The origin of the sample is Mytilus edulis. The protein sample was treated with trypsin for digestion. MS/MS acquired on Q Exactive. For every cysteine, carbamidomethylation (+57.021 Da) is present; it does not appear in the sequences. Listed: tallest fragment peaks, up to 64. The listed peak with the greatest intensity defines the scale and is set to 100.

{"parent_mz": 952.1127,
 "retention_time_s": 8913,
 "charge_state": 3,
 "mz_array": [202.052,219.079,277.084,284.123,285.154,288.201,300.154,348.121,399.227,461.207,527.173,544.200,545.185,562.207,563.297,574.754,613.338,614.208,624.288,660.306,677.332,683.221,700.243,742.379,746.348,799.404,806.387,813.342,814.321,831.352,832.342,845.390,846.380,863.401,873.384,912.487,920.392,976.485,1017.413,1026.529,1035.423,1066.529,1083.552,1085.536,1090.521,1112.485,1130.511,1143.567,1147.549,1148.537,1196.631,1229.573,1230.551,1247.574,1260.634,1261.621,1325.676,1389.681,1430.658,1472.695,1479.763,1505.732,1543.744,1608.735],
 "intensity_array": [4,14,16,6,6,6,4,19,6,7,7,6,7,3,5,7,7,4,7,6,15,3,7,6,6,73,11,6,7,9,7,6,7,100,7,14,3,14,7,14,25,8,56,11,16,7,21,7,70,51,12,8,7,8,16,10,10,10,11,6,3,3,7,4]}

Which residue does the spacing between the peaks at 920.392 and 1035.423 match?
Observed difference: 115.031. Matching residue: aspartate (D). Residue mass: 115.027.

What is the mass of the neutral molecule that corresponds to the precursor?
2853.316 Da, calculated as (m/z − 1.00728) × 3.

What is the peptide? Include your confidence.
SGTDNSSSIADLVAM[Oxidation]EIGNIGENM[Oxidation]QLR
Certainty: 0.99
Competing matches: nothing close

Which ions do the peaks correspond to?
288.201 -> y2 | 563.297 -> y4 | 677.332 -> y5 | 806.387 -> y6 | 863.401 -> y7 | 976.485 -> y8 | 1090.521 -> y9 | 1147.549 -> y10 | 1260.634 -> y11 | 1389.681 -> y12 | 562.207 -> b6 | 920.392 -> b10 | 1035.423 -> b11 | 1247.574 -> b13 | 613.338 -> y5-CH4SO | 660.306 -> y5-NH3 | 742.379 -> y6-CH4SO | 799.404 -> y7-CH4SO | 845.390 -> y7-H2O | 846.380 -> y7-NH3 | 912.487 -> y8-CH4SO | 1026.529 -> y9-CH4SO | 1083.552 -> y10-CH4SO | 1196.631 -> y11-CH4SO | 1325.676 -> y12-CH4SO | 1543.744 -> y14-CH4SO | 544.200 -> b6-H2O | 545.185 -> b6-NH3 | 831.352 -> b9-H2O | 832.342 -> b9-NH3 | 1017.413 -> b11-H2O | 1130.511 -> b12-H2O | 1229.573 -> b13-H2O | 1230.551 -> b13-NH3 | 219.079 -> internal AM[Oxidation] | 277.084 -> internal M[Oxidation]E | 285.154 -> internal IGN | 300.154 -> internal IAD | 348.121 -> internal AM[Oxidation]E | 461.207 -> internal AM[Oxidation]EI

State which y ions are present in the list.
y2, y4, y5, y6, y7, y8, y9, y10, y11 and y12.

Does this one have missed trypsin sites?
No site was missed.

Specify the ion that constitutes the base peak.
m/z 863.401 represents y7, namely the last 7 residues (GENMQLR), charge 1+.

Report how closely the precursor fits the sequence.
The deviation from the calculated m/z of 952.1113 is +1.5 ppm.